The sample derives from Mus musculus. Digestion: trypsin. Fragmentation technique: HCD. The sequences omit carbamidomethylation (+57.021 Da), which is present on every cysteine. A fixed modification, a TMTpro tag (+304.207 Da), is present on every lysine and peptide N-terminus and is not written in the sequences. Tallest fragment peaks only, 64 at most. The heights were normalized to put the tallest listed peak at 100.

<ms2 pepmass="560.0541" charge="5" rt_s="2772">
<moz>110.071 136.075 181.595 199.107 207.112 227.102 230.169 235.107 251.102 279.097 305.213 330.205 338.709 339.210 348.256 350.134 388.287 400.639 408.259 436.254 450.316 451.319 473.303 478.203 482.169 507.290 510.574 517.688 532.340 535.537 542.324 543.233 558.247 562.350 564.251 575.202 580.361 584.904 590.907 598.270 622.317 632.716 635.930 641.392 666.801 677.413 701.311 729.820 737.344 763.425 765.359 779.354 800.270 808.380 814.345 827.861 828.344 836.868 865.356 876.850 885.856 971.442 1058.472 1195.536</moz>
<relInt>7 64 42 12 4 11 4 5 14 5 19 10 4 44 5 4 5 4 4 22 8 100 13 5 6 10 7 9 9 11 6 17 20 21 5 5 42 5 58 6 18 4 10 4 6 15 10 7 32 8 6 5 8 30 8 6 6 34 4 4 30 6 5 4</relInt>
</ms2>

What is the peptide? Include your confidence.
{"MADDAYSHHS[Phospho]GVDYADPEK": "firm, 99%"}

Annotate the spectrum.
110.071 imm(H)
136.075 imm(Y)
199.107 internal PE-28
207.112 internal AY-28
227.102 internal PE
235.107 internal AY
251.102 internal YS
279.097 internal DY
305.213 whole tag
330.205 y3-18(2+)
339.210 y3(2+)
350.134 internal DAY
408.259 a1
436.254 b1
451.319 y1
507.290 b2
562.350 y2-18
580.361 y2
590.907 b13(3+)
598.270 b8(2+)
622.317 b3
666.801 b9(2+)
677.413 y3
701.311 b10-98(2+)
729.820 b11-98(2+)
737.344 b4
779.354 b12-98(2+)
808.380 b5
828.344 b12(2+)
836.868 b13-98(2+)
876.850 b13-18(2+)
885.856 b13(2+)
971.442 b6
1058.472 b7
1195.536 b8

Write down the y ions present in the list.
y1, y2 and y3.

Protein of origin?
Caveolin-2 (Cav2, Q9WVC3), residues 14 to 32 (shared; other genes: 1).

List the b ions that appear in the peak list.
b1, b2, b3, b4, b5, b6, b7, b8, b9, b12 and b13.